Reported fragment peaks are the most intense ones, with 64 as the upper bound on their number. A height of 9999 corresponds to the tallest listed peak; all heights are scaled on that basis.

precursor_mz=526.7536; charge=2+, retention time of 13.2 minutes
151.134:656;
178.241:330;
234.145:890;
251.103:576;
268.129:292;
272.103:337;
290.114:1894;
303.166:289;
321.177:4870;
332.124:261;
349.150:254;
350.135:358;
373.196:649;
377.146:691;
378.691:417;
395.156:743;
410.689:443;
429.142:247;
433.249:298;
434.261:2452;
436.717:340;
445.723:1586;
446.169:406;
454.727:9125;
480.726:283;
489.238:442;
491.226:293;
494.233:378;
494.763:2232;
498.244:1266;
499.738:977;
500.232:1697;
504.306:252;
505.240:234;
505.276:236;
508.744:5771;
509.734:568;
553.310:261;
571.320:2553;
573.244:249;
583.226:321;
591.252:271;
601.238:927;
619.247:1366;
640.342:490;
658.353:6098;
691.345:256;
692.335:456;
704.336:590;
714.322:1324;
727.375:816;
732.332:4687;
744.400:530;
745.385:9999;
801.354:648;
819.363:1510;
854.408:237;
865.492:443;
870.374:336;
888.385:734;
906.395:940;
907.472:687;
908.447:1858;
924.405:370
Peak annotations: 234.145 is y2 +SK, 321.177 is y3 +S, 434.261 is y4 +I, 571.320 is y5 +H, 658.353 is y6 +S, 745.385 is y7 +S, 373.196 is y7++, 908.447 is y8 +Y, 454.727 is y8++, 498.244 is y9++ +S, 395.156 is b4, 619.247 is b6 +SH, 732.332 is b7 +I, 819.363 is b8 +S, 906.395 is b9 +S, 303.166 is y3-H2O, 553.310 is y5-H2O, 640.342 is y6-H2O, 727.375 is y7-H2O, 445.723 is y8-H2O++, 489.238 is y9-H2O++, 290.114 is b3-H2O, 377.146 is b4-H2O, 601.238 is b6-H2O, 714.322 is b7-H2O, 801.354 is b8-H2O, 888.385 is b9-H2O, 591.252 is a6, 704.336 is a7, 251.103 is internal-SY
Call: GSYSSHISSK
Probability: 0.99
Next best: none found
Molecular formula: C44H69N13O17 | Precursor mass error: -0.8 ppm | Matched intensity: 74% | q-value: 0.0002 | Order not shown by the fragments: none

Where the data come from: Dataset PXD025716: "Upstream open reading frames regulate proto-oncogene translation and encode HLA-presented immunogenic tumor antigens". The biological source of the sample is Homo sapiens. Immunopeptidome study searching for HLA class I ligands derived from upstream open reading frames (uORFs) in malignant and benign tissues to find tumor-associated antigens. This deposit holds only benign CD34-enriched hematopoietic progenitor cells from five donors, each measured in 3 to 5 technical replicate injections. Conditions of this sample: material: CD34-enriched hematopoietic progenitor cells from mobilized blood; clinical group: benign (no hematological malignancy); extract: HLA class I peptides (W6/32 immunoaffinity); method: nano-LC-MS/MS, Orbitrap Fusion Lumos, CID, positive. The peptides were measured without protease digestion. Fragmentation was carried out by CID.